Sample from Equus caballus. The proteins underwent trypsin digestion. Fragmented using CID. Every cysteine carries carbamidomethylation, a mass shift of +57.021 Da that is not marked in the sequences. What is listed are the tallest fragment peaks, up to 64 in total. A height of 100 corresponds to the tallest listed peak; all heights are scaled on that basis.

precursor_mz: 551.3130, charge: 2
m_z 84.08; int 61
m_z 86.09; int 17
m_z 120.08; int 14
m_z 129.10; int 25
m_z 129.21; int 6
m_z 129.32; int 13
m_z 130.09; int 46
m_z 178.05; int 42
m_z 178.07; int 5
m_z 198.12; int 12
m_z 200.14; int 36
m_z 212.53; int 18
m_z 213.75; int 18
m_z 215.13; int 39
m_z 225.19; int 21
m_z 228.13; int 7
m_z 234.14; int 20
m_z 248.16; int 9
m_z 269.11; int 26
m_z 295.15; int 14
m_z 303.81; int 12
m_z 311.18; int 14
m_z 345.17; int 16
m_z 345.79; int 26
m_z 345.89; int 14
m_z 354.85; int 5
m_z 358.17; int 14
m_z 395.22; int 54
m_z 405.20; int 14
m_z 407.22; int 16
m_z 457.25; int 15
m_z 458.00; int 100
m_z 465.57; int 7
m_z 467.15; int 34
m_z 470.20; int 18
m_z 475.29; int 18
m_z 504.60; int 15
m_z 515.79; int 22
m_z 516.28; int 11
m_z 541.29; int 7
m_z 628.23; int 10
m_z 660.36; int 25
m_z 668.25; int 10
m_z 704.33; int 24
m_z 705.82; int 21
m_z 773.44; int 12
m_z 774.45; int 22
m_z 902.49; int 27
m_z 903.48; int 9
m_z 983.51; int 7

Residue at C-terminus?
Lysine [K].

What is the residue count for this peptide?
Number of residues: 10.

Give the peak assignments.
y2 +SK 234.14
y4 +LQ 475.29
y6 +NA 660.36
y7 +L 773.44
y8 +E 902.49
y9(2+) +K 515.79
b2 +AK 200.14
y1-H2O 129.10
y1-NH3 130.09
y3-NH3 345.17
immonium K-NH3 84.08
immonium L/I 86.09

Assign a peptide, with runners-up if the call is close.
- AKELNALQSK (99%)

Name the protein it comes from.
Uncharacterized protein (LOC100055310, F6WQY1), residues 1129 to 1138; the same sequence is also encoded elsewhere (other genes: 5).

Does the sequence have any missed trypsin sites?
Missed after K2; count 1.